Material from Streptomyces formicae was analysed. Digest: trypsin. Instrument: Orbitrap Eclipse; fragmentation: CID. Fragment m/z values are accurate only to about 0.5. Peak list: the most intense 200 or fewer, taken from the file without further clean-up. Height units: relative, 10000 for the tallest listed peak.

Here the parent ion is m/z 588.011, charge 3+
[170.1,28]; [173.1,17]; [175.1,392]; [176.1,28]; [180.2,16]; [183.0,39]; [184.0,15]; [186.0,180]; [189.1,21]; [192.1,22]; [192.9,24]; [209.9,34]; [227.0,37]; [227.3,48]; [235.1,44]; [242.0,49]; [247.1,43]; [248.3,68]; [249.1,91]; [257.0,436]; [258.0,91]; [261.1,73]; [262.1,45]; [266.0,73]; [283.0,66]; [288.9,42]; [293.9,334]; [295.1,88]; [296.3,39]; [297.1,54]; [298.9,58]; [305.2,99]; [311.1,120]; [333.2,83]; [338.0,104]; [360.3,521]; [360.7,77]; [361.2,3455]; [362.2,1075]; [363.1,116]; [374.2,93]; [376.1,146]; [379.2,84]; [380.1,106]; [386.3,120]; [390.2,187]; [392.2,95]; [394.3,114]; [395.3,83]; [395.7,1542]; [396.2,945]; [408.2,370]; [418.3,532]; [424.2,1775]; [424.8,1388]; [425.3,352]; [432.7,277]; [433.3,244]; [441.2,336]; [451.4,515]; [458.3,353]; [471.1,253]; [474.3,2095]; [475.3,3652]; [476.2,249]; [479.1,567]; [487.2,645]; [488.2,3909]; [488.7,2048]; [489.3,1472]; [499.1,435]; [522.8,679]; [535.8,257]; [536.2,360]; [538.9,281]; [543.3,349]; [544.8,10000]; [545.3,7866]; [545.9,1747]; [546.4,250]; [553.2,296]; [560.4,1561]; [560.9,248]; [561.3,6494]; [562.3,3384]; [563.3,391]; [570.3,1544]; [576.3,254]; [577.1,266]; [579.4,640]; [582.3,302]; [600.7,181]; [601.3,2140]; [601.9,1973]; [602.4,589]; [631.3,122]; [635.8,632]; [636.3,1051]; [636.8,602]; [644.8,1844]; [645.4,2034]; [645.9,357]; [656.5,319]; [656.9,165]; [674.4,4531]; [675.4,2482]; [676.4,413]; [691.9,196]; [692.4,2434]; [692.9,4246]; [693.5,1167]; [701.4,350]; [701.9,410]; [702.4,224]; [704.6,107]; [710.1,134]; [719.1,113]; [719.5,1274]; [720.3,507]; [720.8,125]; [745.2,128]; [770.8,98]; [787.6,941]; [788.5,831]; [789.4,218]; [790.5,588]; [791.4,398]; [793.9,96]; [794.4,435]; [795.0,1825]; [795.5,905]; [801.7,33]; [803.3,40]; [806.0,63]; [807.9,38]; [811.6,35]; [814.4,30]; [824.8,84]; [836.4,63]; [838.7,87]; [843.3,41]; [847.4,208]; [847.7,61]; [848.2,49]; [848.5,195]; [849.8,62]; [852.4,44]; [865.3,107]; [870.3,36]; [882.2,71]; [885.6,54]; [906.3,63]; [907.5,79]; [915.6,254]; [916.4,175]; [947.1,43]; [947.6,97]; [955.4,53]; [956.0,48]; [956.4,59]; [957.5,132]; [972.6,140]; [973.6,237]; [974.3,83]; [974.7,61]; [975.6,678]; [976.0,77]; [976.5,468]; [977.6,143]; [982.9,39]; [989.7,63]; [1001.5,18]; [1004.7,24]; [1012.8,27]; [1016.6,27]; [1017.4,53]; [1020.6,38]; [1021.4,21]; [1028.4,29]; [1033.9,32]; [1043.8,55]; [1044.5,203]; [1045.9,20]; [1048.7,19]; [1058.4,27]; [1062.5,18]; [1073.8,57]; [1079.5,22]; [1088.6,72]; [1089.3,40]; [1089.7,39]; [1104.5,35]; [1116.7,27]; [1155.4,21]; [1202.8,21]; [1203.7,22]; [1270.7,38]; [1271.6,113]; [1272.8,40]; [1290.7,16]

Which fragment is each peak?
175.1 = y1 +R | 361.2 = y2 +W | 474.3 = y3 +I | 561.3 = y4 +S | 674.4 = y5 +L | 787.6 = y6 +L | 915.6 = y7 +Q | 458.3 = y7++ | 418.3 = b1 +[TMTpro]-L | 719.5 = b4 +TAE | 790.5 = b5 +A | 395.7 = b5++ | 847.4 = b6 +G | 424.2 = b6++ | 975.6 = b7 +Q | 488.2 = b7++ | 544.8 = b8++ +L | 601.3 = b9++ +L | 645.4 = b10++ +S | 795.0 = b12++ +IW | 543.3 = y4-H2O | 692.4 = b11-H2O++ | 636.3 = b10-H2O++ or b10-NH3++ | 362.2 = y2 13C | 675.4 = y5 13C | 720.3 = b4 13C | 916.4 = y7 13C

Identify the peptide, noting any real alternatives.
[TMTpro]-LTAEAGQLLSIWR, 99%